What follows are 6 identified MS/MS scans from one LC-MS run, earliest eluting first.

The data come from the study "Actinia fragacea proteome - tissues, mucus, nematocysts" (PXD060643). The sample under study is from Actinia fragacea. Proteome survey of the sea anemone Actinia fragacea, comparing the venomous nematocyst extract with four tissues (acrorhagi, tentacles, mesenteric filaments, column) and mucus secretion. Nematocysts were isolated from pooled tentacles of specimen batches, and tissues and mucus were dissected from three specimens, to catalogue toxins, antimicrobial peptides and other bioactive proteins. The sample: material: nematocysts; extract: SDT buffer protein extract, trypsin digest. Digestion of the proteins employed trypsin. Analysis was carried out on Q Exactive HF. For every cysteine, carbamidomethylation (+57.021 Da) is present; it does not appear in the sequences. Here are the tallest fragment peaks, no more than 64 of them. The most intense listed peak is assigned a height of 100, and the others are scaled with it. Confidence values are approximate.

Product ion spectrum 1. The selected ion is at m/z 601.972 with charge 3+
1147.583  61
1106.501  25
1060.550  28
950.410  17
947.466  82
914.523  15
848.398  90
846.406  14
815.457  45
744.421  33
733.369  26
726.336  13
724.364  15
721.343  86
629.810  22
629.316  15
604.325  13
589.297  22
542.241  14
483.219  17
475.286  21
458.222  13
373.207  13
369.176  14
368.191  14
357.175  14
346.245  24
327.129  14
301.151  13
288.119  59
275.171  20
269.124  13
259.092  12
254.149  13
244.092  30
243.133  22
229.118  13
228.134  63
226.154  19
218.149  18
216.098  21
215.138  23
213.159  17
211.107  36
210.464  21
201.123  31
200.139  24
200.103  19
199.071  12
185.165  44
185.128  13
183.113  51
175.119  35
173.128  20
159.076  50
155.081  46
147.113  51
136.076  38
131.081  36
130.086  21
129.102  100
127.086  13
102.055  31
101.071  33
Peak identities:
147.113 y1 +K
218.149 y2 +A
346.245 y3 +K
475.286 y4 +E
604.325 y5 +E
733.369 y6 +E
848.398 y7 +D
947.466 y8 +V
1060.550 y9 +L
1147.583 y10 +S
724.364 y13(2+) +TAQ
228.134 b2 +LN
357.175 b3 +E
458.222 b4 +T
129.102 y1-H2O
130.086 y1-NH3
201.123 y2-NH3
629.316 y11-H2O(2+)
629.810 y11-NH3(2+)
211.107 b2-NH3
726.336 b7-H2O
200.139 a2
301.151 internal TAQ
101.071 immonium Q
102.055 immonium E
Candidate: LNETAQSLVDEEEKAK (almost certain)

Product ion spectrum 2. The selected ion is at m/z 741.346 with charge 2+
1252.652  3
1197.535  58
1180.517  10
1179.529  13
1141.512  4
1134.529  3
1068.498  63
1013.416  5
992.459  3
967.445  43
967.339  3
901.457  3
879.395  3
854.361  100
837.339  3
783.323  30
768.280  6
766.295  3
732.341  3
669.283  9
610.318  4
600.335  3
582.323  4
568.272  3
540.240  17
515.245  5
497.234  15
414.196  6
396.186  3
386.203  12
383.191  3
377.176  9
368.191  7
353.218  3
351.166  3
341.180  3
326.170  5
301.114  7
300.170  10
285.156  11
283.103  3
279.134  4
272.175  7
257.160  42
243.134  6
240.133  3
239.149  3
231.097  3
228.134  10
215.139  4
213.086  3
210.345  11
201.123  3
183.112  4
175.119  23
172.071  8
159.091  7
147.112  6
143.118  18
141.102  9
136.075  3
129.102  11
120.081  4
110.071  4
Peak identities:
175.119 y1 +R
377.176 y3 +SD
540.240 y4 +Y
669.283 y5 +E
783.323 y6 +N
854.361 y7 +A
967.445 y8 +I
1068.498 y9 +T
1197.535 y10 +E
172.071 b3 +GGG
285.156 b4 +I
414.196 b5 +E
515.245 b6 +T
766.295 y6-NH3
837.339 y7-NH3
1179.529 y10-H2O
1180.517 y10-NH3
396.186 b5-H2O
497.234 b6-H2O
610.318 b7-H2O
257.160 a4
386.203 a5
732.341 p-H2O(2+)
213.086 internal ET-H2O
215.139 internal TI
228.134 internal GGI
231.097 internal ET
243.134 internal IE
136.075 immonium Y
Candidate: GGGIETIANEYSDR (almost certain)

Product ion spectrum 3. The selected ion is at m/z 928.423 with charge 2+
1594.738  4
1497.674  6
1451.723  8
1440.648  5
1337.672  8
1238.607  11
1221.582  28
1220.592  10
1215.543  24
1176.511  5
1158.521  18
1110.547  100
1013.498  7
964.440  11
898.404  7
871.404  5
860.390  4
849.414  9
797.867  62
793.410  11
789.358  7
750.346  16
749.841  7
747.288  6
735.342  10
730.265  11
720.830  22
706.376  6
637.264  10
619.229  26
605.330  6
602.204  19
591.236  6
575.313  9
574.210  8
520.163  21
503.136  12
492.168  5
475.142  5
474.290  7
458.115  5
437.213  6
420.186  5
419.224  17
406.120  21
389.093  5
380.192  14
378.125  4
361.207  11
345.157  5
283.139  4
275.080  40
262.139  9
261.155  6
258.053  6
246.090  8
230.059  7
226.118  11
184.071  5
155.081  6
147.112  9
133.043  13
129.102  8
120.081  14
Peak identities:
147.112 y1 +K
261.155 y2 +N
419.224 y4 +GT
575.313 y6 +GV
735.342 y7 +C
898.404 y8 +Y
1158.521 y10 +PY
1215.543 y11 +G
1440.648 y13 +PQ
720.830 y13(2+)
1497.674 y14 +G
1594.738 y15 +P
797.867 y15(2+)
871.404 y16(2+) +F
129.102 y1-H2O
789.358 y15-NH3(2+)
283.139 internal GPQ
380.192 internal PGPQ
437.213 internal PGPQG
120.081 immonium F
133.043 immonium C(cam)
Candidate: GGFPGPQGPYYCGVGTNK (almost certain)

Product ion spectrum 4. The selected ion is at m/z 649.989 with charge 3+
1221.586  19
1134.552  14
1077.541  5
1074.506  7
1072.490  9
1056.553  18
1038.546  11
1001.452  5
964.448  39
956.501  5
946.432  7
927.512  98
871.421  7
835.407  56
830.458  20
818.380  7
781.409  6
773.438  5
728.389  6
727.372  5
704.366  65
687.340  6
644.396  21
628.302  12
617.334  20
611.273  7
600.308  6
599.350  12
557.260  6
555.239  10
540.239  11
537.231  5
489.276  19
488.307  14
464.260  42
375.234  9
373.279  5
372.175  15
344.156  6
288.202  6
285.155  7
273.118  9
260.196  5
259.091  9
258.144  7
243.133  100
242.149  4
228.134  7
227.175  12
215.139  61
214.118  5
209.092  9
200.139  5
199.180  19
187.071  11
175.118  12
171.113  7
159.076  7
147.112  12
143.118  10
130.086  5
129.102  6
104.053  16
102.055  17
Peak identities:
175.118 y1 +R
288.202 y2 +L
375.234 y3 +S
489.276 y4 +N
617.334 y5 +Q
704.366 y6 +S
835.407 y7 +M
964.448 y8 +E
1077.541 y9 +L
1134.552 y10 +G
1221.586 y11 +S
159.076 b2 +AS
273.118 b3 +N
344.156 b4 +A
628.302 b8
727.372 b9 +V
871.421 b11 +SG
600.308 y5-NH3
687.340 y6-NH3
818.380 y7-NH3
946.432 y8-H2O
540.239 b7-NH3
611.273 b8-NH3
214.118 internal GGV
228.134 internal GVA
258.144 internal AVS
285.155 internal AGGV
102.055 immonium E
104.053 immonium M
Candidate: ASNAGGVAVSGLEMSQNSLR (almost certain)
Likely interfering peptide: LEEPGEGVDLLK, 2+, precursor 649.85. Ions: y1 147.112, b2 243.133, y2 260.196, b3 372.175, y3 373.279, y4 488.307, y6 644.396, y7 773.438, y8 830.458, y9 927.512, y10 1056.553

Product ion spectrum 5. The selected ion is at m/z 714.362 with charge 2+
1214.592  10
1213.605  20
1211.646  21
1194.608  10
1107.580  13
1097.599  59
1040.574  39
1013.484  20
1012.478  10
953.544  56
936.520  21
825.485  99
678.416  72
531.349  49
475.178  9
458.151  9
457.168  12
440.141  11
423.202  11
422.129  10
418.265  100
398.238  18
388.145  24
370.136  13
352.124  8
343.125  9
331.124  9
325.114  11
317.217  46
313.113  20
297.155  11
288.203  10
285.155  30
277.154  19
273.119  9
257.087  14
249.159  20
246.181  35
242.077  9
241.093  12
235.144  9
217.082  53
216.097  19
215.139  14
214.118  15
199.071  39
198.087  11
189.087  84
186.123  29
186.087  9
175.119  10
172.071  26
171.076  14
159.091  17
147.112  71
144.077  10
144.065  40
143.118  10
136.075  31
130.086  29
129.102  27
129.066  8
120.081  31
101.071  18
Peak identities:
147.112 y1 +K
246.181 y2 +V
317.217 y3 +A
418.265 y4 +T
531.349 y5 +I
678.416 y6 +F
825.485 y7 +F
953.544 y8 +Q
1040.574 y9 +S
1097.599 y10 +G
1211.646 y11 +N
217.082 b2 +DT
331.124 b3 +N
388.145 b4 +G
475.178 b5 +S
129.102 y1-H2O
130.086 y1-NH3
936.520 y8-NH3
1194.608 y11-NH3
199.071 b2-H2O
313.113 b3-H2O
370.136 b4-H2O
457.168 b5-H2O
458.151 b5-NH3
189.087 a2
144.077 internal NG-CO
172.071 internal NG
198.087 internal TN-H2O
215.139 internal IT
216.097 internal TN
273.119 internal TNG
423.202 internal QFF
101.071 immonium Q
120.081 immonium F
Candidate: DTNGSQFFITAVK (almost certain)

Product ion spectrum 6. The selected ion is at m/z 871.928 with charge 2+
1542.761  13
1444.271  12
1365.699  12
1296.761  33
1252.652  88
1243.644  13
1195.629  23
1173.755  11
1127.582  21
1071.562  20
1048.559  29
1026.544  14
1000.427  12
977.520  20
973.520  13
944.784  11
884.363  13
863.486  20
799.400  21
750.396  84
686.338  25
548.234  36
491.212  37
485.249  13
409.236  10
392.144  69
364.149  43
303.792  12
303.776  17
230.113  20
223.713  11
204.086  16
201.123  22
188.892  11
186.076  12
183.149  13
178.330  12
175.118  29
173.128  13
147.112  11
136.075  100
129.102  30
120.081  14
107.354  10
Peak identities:
175.118 y1 +R
750.396 y6
863.486 y7 +L
977.520 y8 +N
1048.559 y9 +A
1195.629 y10 +F
1252.652 y11 +G
392.144 b3 +[+42.0106]-ADY
491.212 b4 +V
548.234 b5 +G
364.149 a3
120.081 immonium F
136.075 immonium Y
Candidate: [+42.0106]-ADYVGFANLPNQVHR (highly likely)